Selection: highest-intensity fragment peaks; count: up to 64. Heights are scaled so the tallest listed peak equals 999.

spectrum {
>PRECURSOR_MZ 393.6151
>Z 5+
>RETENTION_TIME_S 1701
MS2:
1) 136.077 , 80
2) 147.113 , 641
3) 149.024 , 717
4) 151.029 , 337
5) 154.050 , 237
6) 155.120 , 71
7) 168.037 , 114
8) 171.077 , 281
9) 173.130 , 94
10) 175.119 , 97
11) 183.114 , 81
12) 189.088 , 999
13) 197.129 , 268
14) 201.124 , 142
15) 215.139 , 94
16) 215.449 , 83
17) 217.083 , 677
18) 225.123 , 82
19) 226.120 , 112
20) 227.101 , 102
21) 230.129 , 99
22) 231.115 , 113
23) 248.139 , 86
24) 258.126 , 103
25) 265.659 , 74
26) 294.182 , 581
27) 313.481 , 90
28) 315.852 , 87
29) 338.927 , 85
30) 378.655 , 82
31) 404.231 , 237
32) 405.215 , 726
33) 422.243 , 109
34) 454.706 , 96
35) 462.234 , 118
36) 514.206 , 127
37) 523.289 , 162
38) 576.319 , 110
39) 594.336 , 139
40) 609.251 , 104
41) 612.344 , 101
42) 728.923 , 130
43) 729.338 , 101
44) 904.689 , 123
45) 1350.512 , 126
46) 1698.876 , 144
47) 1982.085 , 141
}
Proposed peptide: SELSDKKRPETVATQFK, 90%
Mods: none | Formula: C85H142N24O29 | Calculated monoisotopic mass: 1963.0375 Da | Precursor mass error: +0.8 ppm | Bonds covered: 5 of 16 | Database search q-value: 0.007 | Precursor neutral mass: 1963.039 Da
Assigned peaks: a(2) at 189.088, y(3)-NH3 at 405.215, b(2) at 217.083, y(1) at 147.113, y(2) at 294.182, y(3)-H2O at 404.231, y(4) at 523.289, internal-LS at 201.124, y(5)-H2O at 576.319, y(3) at 422.243, internal-PE at 227.101, internal-LS-CO at 173.130, internal-LS-H2O at 183.114

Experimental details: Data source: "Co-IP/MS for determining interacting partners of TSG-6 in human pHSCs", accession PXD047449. Species sampled: Homo sapiens. Sample conditions: material: primary hepatic stellate cells; treatment: vehicle (PBS); time: 1 h; extract: anti-His tag co-immunoprecipitation. For digestion, trypsin was used. Spectra were acquired by HCD fragmentation; the instrument was Orbitrap Fusion.